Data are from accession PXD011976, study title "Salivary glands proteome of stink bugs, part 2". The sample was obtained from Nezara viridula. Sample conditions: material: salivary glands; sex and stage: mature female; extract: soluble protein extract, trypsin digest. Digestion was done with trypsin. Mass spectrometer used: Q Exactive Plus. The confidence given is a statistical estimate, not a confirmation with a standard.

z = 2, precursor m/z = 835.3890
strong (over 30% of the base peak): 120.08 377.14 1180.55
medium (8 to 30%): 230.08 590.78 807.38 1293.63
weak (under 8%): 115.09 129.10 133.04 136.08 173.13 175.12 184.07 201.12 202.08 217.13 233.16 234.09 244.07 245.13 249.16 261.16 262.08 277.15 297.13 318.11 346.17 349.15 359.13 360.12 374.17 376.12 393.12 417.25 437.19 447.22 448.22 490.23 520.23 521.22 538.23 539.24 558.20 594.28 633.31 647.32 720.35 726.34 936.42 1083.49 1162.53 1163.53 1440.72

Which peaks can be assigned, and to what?
y1 175.12
y3 417.25
y6 720.35
y7 807.38
y8 936.42
y9 1083.49
y10 1180.55
y10 2+ 590.78
y11 1293.63
y11 2+ 647.32
b2 230.08
b3 377.14
b4 490.23
y10-H2O 1162.53
y10-NH3 1163.53
b3-H2O 359.13
b3-NH3 360.12
a2 202.08
a3 349.15
int(PF-CO) 217.13
int(FL-CO) 233.16
int(PF) 245.13
int(FL) 261.16
int(PFE) 374.17
Imm-F 120.08

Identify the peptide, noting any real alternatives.
NDFLPFESSSEIER, 99%

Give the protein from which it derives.
Ribosome production factor 2 homolog (NEZAVI_LOCUS5228, A0A9P0EAW8), residues 64 to 77.

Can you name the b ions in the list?
b2, b3 and b4.